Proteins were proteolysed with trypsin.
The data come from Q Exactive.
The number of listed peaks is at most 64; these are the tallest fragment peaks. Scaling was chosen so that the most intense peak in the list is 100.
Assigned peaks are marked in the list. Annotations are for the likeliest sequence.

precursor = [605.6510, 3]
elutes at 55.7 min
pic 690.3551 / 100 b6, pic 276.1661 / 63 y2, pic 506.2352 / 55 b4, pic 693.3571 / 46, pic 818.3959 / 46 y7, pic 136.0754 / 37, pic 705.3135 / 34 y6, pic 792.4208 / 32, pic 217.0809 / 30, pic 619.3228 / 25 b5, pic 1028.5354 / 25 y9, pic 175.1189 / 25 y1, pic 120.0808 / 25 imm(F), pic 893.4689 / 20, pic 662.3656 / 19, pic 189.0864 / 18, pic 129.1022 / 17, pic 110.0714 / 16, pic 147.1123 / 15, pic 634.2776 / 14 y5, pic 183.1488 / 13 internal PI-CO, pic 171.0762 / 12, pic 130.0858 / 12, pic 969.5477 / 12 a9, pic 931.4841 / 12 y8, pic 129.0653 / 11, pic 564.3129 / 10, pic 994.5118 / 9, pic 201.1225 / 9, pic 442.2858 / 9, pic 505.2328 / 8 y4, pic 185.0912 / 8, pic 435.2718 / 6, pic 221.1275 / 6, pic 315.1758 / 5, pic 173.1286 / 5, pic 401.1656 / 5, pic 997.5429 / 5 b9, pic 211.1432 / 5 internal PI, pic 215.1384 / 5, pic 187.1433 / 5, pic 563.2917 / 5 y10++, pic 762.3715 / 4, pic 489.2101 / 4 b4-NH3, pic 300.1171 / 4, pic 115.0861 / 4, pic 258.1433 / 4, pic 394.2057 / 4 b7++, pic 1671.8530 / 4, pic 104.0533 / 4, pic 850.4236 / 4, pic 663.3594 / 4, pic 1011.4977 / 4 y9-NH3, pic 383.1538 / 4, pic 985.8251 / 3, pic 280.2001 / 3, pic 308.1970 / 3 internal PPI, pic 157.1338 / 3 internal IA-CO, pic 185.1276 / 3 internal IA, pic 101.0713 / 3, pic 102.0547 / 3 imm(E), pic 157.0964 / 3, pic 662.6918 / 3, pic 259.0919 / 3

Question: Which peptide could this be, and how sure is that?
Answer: RSFDIAPPILAENDTR
Match confidence: secure
Looks chimeric with: TDTTVEEFLR [z=2] - b2 217.0809, y3 435.2718, y4 564.3129, y5 693.3571, y6 792.4208, y7 893.4689, y8 994.5118